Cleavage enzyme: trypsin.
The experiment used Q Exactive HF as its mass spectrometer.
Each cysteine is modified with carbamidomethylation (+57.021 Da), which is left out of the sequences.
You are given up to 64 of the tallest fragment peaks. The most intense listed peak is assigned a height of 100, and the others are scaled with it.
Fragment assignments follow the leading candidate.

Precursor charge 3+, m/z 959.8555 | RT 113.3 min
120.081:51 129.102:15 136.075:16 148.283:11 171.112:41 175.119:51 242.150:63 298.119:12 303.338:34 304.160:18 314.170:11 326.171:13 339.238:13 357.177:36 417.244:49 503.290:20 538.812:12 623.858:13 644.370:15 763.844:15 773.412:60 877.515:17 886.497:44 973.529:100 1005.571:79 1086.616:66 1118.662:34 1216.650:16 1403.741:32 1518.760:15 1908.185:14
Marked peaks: [(175.119, "y1"), (304.160, "y2"), (417.244, "y3"), (644.370, "y5"), (773.412, "y6"), (886.497, "y7"), (973.529, "y8"), (1086.616, "y9"), (1403.741, "y12"), (1518.760, "y13"), (171.112, "b2"), (242.150, "b3"), (1005.571, "b11"), (503.290, "b11 2+"), (1118.662, "b12"), (623.858, "b13 2+"), (339.238, "int. PLK"), (357.177, "int. QLD")]
Rank 1: AVAPLKPAADAIQLDSTELSIEQVLER (99%)
Molecular formula: C126H213N33O43 | Mass error: -1.7 ppm | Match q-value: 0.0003 | Measured neutral mass: 2876.545 Da | Stretches of unproven order: A1-V2, P4-A11, S16-E18, Q23-V24